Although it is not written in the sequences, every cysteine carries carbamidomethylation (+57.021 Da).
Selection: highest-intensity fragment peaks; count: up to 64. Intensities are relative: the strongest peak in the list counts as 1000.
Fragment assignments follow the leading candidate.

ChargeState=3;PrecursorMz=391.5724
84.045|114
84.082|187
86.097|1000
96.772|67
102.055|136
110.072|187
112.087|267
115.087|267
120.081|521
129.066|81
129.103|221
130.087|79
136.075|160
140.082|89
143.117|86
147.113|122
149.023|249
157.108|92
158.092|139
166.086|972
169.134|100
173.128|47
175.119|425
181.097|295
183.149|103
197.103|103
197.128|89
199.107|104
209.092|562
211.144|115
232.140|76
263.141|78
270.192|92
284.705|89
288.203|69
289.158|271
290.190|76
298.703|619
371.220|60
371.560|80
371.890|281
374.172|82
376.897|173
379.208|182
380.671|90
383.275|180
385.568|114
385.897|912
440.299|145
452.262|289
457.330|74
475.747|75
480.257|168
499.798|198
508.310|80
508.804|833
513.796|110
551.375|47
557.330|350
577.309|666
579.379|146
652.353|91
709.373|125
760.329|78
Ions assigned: 175.119 = y1 | 232.140 = y2 | 379.208 = y3 | 480.257 = y4 | 577.309 = y5 | 289.158 = y5^2 | 452.262 = y8^2 | 508.804 = y9^2 | 270.192 = b2 | 383.275 = b3 | 440.299 = b4 | 298.703 = b5^2 | 499.798 = b9^2 | 157.108 = y1-H2O | 158.092 = y1-NH3 | 290.190 = b5-NH3^2 | 385.568 = precursor-H2O^3 | 385.897 = precursor-NH3^3 | 181.097 = internal PT-H2O | 199.107 = internal PT | 86.097 = imm. L/I | 112.087 = imm. R-NH3 | 120.081 = imm. F
Candidate sequences:
  RILGRPTFGR (prob. 0.80)
  RLLGRPTFGR (prob. 0.20)
The sequence fits with Ile and with Leu.
Observed mass: 1171.695 Da

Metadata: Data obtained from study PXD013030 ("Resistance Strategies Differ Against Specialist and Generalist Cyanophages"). The sample: organism: Synechococcus; treatment: cyanophage infection. The peptides result from digestion with trypsin. The measurements used Q Exactive as the mass spectrometer and HCD for fragmentation.